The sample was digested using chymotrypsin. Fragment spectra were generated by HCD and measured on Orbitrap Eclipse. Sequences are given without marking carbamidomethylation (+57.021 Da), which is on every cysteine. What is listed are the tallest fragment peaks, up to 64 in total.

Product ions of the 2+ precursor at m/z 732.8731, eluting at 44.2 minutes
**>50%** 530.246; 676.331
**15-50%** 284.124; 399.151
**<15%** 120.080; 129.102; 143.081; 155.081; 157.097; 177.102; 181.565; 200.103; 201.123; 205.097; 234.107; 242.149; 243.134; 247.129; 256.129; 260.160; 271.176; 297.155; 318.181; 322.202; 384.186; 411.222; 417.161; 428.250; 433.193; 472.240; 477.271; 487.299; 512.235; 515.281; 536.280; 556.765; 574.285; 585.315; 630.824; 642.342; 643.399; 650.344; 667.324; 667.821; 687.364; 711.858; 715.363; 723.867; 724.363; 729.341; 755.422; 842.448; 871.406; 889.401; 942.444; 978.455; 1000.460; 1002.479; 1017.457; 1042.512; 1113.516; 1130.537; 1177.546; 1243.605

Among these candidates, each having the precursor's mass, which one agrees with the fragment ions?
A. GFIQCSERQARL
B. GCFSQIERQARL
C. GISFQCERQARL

A, GFIQCSERQARL. The number of matched b and y ions is 9 for A, 5 for B and 5 for C.

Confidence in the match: 0.99
What each peak is: 487.299 y4+, 643.399 y5+, 574.285 y9++, 630.824 y10++, 205.097 b2+, 318.181 b3+, 978.455 b8+, 1177.546 b10+, 667.324 b11++, 271.176 y2-NH3+, 755.422 y6-NH3+, 842.448 y7-NH3+, 1002.479 y8-NH3+, 1130.537 y9-NH3+, 177.102 a2+, 723.867 precursor-H2O++, 724.363 precursor-NH3++, 120.080 immonium F, 667.821 b11++ isotope